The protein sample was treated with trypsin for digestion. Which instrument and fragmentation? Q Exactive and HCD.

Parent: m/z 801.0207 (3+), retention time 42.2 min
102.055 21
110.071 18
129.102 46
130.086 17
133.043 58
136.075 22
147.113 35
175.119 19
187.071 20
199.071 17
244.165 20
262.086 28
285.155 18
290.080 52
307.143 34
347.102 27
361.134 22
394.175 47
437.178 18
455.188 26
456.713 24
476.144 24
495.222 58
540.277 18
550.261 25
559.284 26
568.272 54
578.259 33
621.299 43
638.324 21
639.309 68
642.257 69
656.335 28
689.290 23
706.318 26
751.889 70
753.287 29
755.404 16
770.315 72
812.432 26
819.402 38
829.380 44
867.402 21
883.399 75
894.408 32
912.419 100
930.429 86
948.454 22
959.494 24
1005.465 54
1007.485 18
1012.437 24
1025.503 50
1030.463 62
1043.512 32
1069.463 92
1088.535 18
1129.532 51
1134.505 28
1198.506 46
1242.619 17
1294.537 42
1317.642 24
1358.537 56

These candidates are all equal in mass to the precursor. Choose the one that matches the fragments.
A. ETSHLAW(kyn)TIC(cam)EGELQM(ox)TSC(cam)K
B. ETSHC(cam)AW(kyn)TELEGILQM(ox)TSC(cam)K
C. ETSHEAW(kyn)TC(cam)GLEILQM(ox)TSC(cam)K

A, ETSHLAW(kyn)TIC(cam)EGELQM(ox)TSC(cam)K. Count the b and y ions that match: 17 for A, 8 for B and 8 for C.

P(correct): 0.90
Peak assignments: 102.055 (a1); 110.071 (imm H); 129.102 (y1-H2O); 130.086 (y1-NH3); 133.043 (imm C(cam)); 147.113 (y1); 187.071 (int. EG); 262.086 (int. C(cam)E-CO); 290.080 (int. C(cam)E); 307.143 (y2); 347.102 (int. C(cam)EG); 394.175 (y3); 437.178 (b4-H2O); 455.188 (b4); 456.713 (b8-H2O^2); 476.144 (int. C(cam)EGE); 495.222 (y4); 540.277 (a5); 550.261 (b5-H2O); 568.272 (b5); 578.259 (y5-CH4SO); 621.299 (b6-H2O); 639.309 (b6); 642.257 (y5); 706.318 (y6-CH4SO); 753.287 (y6-NH3); 770.315 (y6); 819.402 (y7-CH4SO); 829.380 (b7); 883.399 (y7); 912.419 (b8-H2O); 930.429 (b8); 1005.465 (y9-CH4SO); 1012.437 (y8); 1025.503 (b9-H2O); 1043.512 (b9); 1069.463 (y9); 1134.505 (y10-CH4SO); 1198.506 (y10); 1294.537 (y11-CH4SO); 1358.537 (y11)